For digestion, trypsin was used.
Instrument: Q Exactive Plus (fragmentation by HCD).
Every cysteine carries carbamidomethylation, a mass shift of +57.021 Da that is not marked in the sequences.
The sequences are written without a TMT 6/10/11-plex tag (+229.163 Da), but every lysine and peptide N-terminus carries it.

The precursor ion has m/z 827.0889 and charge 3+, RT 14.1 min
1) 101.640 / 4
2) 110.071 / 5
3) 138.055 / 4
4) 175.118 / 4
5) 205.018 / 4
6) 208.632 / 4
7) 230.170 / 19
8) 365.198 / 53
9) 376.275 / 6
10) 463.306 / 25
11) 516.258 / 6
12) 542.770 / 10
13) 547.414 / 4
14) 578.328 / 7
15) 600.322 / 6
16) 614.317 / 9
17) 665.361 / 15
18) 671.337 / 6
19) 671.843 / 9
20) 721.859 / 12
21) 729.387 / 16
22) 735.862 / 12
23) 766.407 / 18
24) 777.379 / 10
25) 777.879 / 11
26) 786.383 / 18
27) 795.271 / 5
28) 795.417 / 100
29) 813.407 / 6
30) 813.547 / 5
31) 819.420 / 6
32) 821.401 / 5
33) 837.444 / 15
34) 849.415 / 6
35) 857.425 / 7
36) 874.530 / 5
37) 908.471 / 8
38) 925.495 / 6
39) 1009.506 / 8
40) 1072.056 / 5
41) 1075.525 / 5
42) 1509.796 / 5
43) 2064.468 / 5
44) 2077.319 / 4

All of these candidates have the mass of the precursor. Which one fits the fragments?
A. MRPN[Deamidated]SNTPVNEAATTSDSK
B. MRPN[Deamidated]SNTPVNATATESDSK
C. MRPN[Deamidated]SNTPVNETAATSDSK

Option: C; peptide: MRPN[Deamidated]SNTPVNETAATSDSK.

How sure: probable
Peak annotations: b4 2+ = 365.20; y2 = 463.31; cleaved tag = 230.17; y5 = 766.41; b12 2+ = 786.38; b4 = 729.39; y6 = 837.44; y4 = 665.36; b11 2+ = 735.86; b12-NH3 2+ = 777.88; b12-H2O 2+ = 777.38; b10 2+ 13C = 671.84; b9 2+ = 614.32; y7 = 908.47; y3 = 578.33; b14 2+ = 857.43; y1 = 376.28; b10 2+ = 671.34; b7 2+ = 516.26; precursor-NH3 3+ = 821.40